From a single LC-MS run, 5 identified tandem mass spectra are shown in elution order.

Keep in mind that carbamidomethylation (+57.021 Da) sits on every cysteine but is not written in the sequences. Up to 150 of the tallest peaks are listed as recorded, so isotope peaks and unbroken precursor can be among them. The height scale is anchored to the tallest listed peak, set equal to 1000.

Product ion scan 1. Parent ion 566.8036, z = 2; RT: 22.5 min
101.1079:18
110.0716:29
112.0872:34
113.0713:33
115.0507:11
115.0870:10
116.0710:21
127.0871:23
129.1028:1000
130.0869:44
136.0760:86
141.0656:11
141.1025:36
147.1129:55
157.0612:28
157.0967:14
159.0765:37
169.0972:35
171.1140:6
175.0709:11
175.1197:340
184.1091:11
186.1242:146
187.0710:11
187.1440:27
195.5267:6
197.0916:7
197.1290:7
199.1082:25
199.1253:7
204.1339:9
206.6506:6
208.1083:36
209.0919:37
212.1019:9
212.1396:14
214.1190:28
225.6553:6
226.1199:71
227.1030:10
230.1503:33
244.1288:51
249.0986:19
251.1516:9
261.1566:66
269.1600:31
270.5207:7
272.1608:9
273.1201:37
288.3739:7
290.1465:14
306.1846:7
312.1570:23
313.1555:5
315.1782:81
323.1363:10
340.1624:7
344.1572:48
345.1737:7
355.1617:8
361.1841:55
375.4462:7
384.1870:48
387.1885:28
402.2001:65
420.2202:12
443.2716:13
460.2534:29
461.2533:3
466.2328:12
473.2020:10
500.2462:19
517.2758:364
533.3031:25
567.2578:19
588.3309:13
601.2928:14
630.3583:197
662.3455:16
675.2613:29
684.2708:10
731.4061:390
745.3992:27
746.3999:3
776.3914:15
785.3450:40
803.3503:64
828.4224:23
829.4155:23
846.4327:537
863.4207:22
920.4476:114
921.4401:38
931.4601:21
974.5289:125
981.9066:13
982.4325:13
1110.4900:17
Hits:
1. GTKDTLGVADR, probability 99%
Interpreted peaks:
175.1197 → y1
290.1465 → y2
361.1841 → y3
460.2534 → y4
517.2758 → y5
630.3583 → y6
731.4061 → y7
846.4327 → y8
974.5289 → y9
159.0765 → b2
402.2001 → b4
273.1201 → y2-NH3
344.1572 → y3-NH3
500.2462 → y5-NH3
828.4224 → y8-H2O
141.0656 → b2-H2O
269.1600 → b3-H2O
384.1870 → b4-H2O
129.1028 → int GV-CO
157.0967 → int GV
171.1140 → int LG
187.0710 → int AD
212.1396 → int TK-H2O
230.1503 → int TK
244.1288 → int KD
272.1608 → int TLG
387.1885 → int DTLG
101.1079 → imm(K)
112.0872 → imm(R-NH3)
461.2533 → y4 isotope

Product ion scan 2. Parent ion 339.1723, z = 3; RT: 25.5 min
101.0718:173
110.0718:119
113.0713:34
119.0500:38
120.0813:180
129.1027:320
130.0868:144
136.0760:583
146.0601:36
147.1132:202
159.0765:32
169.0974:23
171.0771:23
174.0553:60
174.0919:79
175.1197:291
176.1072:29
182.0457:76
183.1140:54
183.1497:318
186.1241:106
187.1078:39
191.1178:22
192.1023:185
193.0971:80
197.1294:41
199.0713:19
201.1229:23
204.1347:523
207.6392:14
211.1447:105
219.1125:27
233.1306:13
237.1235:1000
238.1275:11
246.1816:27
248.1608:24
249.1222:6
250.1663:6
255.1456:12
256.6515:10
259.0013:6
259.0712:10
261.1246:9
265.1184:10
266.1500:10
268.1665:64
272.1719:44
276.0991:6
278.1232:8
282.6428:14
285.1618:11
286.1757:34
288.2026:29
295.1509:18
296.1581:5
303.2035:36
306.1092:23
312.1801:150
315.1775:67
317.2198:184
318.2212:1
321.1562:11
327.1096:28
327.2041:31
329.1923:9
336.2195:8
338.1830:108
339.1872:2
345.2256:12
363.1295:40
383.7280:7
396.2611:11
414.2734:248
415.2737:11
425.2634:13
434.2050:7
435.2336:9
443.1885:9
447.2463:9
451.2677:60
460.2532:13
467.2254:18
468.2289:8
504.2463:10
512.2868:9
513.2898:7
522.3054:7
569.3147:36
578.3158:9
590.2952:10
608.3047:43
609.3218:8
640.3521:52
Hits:
1. DM[+15.9949]LAGSLHR, probability 90%
Interpreted peaks:
175.1197 → y1
312.1801 → y2
425.2634 → y3
512.2868 → y4
256.6515 → y4++
569.3147 → y5
285.1618 → y5++
640.3521 → y6
295.1509 → y2-NH3
199.0713 → b2-CH4SO
110.0718 → imm(H)

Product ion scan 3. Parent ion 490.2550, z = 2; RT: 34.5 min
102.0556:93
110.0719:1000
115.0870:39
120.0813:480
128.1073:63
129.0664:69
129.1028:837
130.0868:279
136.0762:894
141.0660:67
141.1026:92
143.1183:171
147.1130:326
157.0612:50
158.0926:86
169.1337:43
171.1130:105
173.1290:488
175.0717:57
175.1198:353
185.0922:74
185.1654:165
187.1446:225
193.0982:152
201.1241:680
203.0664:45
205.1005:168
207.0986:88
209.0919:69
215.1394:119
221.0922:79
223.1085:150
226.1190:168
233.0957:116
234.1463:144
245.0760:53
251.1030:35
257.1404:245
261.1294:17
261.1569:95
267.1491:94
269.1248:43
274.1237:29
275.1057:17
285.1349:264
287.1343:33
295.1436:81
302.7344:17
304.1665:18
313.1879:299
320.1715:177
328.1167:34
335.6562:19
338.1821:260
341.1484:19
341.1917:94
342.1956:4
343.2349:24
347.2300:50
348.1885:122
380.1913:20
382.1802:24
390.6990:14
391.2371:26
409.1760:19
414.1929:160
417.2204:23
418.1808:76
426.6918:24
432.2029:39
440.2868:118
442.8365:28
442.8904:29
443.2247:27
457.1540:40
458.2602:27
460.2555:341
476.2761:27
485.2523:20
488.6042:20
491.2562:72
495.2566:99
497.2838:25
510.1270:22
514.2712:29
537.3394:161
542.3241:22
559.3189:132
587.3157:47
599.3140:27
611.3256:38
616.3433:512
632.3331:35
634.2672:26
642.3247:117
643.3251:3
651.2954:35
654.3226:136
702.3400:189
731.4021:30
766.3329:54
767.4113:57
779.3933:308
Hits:
1. SIHFFSNK, probability 99%
Interpreted peaks:
147.1130 → y1
261.1569 → y2
348.1885 → y3
495.2566 → y4
642.3247 → y5
779.3933 → y6
201.1241 → b2
338.1821 → b3
485.2523 → b4
129.1028 → y1-H2O
130.0868 → y1-NH3
320.1715 → b3-H2O
173.1290 → a2
382.1802 → int FFS
432.2029 → int HFF
110.0719 → imm(H)
120.0813 → imm(F)
643.3251 → y5 isotope

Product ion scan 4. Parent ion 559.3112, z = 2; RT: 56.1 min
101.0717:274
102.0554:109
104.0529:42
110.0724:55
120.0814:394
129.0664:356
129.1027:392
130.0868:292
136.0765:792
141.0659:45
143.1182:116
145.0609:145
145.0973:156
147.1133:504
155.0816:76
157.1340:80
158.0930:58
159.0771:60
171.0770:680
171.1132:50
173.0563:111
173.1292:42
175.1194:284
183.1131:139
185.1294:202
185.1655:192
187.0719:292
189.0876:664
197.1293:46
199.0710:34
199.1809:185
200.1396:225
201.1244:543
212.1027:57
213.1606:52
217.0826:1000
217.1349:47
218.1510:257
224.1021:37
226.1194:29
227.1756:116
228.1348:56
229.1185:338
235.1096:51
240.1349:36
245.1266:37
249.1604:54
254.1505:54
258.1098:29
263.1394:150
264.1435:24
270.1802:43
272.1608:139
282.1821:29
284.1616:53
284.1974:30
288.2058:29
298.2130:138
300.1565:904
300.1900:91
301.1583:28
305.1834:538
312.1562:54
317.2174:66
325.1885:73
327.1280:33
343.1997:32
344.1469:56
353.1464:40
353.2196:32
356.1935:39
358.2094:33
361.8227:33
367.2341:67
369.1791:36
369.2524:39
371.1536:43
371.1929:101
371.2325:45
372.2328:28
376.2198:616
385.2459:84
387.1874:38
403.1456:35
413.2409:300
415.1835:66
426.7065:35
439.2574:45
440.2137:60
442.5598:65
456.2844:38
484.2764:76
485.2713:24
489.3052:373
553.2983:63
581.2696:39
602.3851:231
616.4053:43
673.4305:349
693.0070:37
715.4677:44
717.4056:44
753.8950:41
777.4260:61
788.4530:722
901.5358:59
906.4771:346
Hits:
1. TDIDALIASAK, probability 99%
Interpreted peaks:
147.1133 → y1
218.1510 → y2
305.1834 → y3
376.2198 → y4
489.3052 → y5
602.3851 → y6
673.4305 → y7
788.4530 → y8
901.5358 → y9
217.0826 → b2
129.1027 → y1-H2O
130.0868 → y1-NH3
200.1396 → y2-H2O
201.1244 → y2-NH3
358.2094 → y4-H2O
199.0710 → b2-H2O
312.1562 → b3-H2O
189.0876 → a2
254.1505 → int IAS-H2O
272.1608 → int IAS
298.2130 → int ALI
300.1565 → int IDA
343.1997 → int IASA
344.1469 → int DID
369.2524 → int ALIA
385.2459 → int LIAS
413.2409 → int IDAL
415.1835 → int DIDA
301.1583 → int IDA isotope

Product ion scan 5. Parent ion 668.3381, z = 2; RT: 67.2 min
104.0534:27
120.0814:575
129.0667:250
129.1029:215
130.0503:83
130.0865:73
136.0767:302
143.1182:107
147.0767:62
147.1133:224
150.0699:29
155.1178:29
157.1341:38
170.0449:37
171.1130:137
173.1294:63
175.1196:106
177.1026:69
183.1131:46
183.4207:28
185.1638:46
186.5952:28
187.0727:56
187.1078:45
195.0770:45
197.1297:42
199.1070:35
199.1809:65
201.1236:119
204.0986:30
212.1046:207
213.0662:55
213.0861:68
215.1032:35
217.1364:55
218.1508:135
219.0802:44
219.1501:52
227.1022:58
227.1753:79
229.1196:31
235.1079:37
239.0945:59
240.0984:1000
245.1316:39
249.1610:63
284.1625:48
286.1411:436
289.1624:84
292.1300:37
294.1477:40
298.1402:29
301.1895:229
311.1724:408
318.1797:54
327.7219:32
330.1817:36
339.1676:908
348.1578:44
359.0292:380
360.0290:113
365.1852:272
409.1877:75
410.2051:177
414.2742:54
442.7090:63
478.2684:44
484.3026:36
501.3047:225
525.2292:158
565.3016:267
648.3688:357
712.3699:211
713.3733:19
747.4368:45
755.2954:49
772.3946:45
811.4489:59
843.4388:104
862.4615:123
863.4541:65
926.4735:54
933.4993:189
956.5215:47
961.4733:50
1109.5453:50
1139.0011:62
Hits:
1. [-17.0265]-QQVADVFSLM[+15.9949]AK, probability 99%
Interpreted peaks:
147.1133 → y1
218.1508 → y2
365.1852 → y3
478.2684 → y4
565.3016 → y5
712.3699 → y6
811.4489 → y7
926.4735 → y8
240.0984 → b2
339.1676 → b3
410.2051 → b4
525.2292 → b5
129.1029 → y1-H2O
130.0865 → y1-NH3
201.1236 → y2-NH3
301.1895 → y3-CH4SO
348.1578 → y3-NH3
414.2742 → y4-CH4SO
501.3047 → y5-CH4SO
648.3688 → y6-CH4SO
747.4368 → y7-CH4SO
212.1046 → a2
311.1724 → a3
143.1182 → int VA-CO
171.1130 → int VA
187.0727 → int AD
187.1078 → int DV-CO
215.1032 → int DV
219.0802 → int M[+15.9949]A
235.1079 → int FS
286.1411 → int VAD
104.0534 → imm(M)
120.0814 → imm(F)
713.3733 → y6 isotope

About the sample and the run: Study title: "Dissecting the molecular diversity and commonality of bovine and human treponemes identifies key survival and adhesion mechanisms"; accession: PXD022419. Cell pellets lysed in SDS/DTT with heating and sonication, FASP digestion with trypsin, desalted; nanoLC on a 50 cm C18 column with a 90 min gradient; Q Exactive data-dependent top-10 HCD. Conditions of this sample: organism: Treponema sp. T19; material: cell pellet. The digestion used trypsin. Spectrometer: Q Exactive.